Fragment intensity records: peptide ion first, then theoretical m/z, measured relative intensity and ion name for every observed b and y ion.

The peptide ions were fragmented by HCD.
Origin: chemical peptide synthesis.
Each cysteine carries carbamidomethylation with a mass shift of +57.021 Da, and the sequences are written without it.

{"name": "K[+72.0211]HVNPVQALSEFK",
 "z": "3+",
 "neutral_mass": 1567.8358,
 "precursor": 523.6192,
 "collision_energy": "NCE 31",
 "mz_array": [147.11,294.18,324.68,338.18,374.21,423.22,438.24,461.26,510.26,551.29,616.34,623.34,638.34,648.35,694.38,747.41,875.47,921.50,946.51],
 "intensity_array": [999,245,133,213,120,162,415,38,118,779,152,114,41,144,192,145,199,10,21],
 "ion": ["y1","y2","b5^2+","b2","b6^2+","y3","b7^2+","y8^2+","y4","b4","y11^2+","y5","b11^2+","b5","y6","b6","b7","y8","b8"]}

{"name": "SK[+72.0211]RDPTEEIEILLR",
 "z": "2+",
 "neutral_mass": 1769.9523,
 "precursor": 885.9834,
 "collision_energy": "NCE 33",
 "mz_array": [175.12,288.16,288.20,401.29,444.26,508.24,514.37,559.28,564.78,629.30,643.41,742.41,756.50,885.54,1014.58,1015.47,1212.68,1257.60,1327.71,1370.68,1483.76,1596.85],
 "intensity_array": [825,218,117,107,162,74,300,851,122,246,75,110,178,104,63,162,999,435,210,171,118,123],
 "ion": ["y1","b2","y2","y3","b3","b8^2+","y4","b4","b9^2+","b10^2+","y5","y12^2+","y6","y7","y8","b8","y10","b10","y11","b11","b12","b13"]}

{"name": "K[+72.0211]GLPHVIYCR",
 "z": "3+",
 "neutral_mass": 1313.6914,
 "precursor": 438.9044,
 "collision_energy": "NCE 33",
 "mz_array": [175.12,258.14,303.17,352.71,371.23,468.28,605.34,704.41,817.49],
 "intensity_array": [450,341,654,62,999,372,548,50,22],
 "ion": ["y1","b2","b5^2+","b6^2+","b3","b4","b5","b6","b7"]}

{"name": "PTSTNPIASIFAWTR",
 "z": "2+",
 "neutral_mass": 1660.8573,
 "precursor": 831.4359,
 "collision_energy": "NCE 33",
 "mz_array": [175.12,199.11,276.17,286.14,387.19,462.25,501.23,533.28,581.32,598.28,680.35,711.37,782.40,793.44,869.44,880.47,951.50,982.52,1064.59,1161.64,1275.68,1376.73,1463.76,1564.81],
 "intensity_array": [66,95,21,117,41,28,75,41,29,20,92,8,7,57,7,203,286,6,108,999,180,78,115,40],
 "ion": ["y1","b2","y2","b3","b4","y3","b5","y4","y10^2+","b6","y5","b7","b8","y6","b9","y7","y8","b10","y9","y10","y11","y12","y13","y14"]}

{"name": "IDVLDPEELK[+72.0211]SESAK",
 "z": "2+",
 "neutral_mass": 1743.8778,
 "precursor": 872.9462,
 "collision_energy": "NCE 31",
 "mz_array": [147.11,218.15,229.12,305.18,328.19,434.22,441.27,521.26,546.77,556.30,595.30,652.81,653.35,709.36,721.37,764.37,782.39,816.40,834.46,911.44,963.50,1024.52,1092.54,1189.59,1224.64,1304.62,1417.71,1516.77,1631.80],
 "intensity_array": [49,70,735,85,999,47,60,219,2,181,264,20,1,13,142,14,12,22,123,30,115,7,57,956,2,326,140,17,2],
 "ion": ["y1","y2","b2","y3","b3","y4","b4","y5","y9^2+","b5","y10^2+","y11^2+","b6","y12^2+","y6","b13^2+","b7","y14^2+","y7","b8","y8","b9","y9","y10","b10","y11","y12","y13","y14"]}

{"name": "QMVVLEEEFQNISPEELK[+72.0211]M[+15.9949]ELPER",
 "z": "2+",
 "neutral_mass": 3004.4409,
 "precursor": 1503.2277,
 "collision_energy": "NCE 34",
 "mz_array": [175.12,359.17,401.21,514.30],
 "intensity_array": [904,324,999,392],
 "ion": ["y1","b3","y3","y4"]}

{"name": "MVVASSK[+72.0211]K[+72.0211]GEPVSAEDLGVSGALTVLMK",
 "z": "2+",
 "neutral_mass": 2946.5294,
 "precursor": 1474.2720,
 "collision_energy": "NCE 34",
 "mz_array": [147.11,231.12,278.15,330.18,391.24,401.22,591.35,704.44,832.50,919.53,1075.62,1188.70,1590.84,1786.96,1973.03],
 "intensity_array": [136,500,222,508,527,261,445,431,380,663,539,271,410,999,332],
 "ion": ["y1","b2","y2","b3","y3","b4","y5","y6","y8","y9","y11","y12","y16","y18","y20"]}

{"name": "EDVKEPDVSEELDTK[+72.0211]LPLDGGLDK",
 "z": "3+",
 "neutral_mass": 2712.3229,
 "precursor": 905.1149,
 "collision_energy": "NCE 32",
 "mz_array": [147.11,245.08,262.14,344.15,375.22,407.72,432.25,456.72,464.26,472.24,489.27,500.24,564.32,564.76,601.28,604.29,614.84,629.28,685.82,698.34,717.38,743.33,793.42,793.86,813.36,814.43,893.92,912.43,927.51,999.46,1055.53,1057.03,1127.63,1128.51,1226.60,1228.68,1257.55,1292.65,1343.71,1485.66,1586.71,1786.82],
 "intensity_array": [140,57,146,83,41,93,22,3,31,104,221,91,52,28,154,187,22,30,9,27,66,51,32,12,47,999,7,51,453,130,17,6,130,51,7,35,26,18,132,19,54,7],
 "ion": ["y1","b2","y2","b3","y3","y8^2+","y4","b8^2+","y9^2+","b4","y5","b9^2+","y10^2+","b10^2+","b5","y6","y11^2+","b11^2+","b12^2+","b6","y7","b13^2+","y14^2+","b14^2+","b7","y8","b15^2+","b8","y9","b9","b18^2+","y19^2+","y10","b10","b22^2+","y11","b11","y23^2+","y12","b13","b14","b15"]}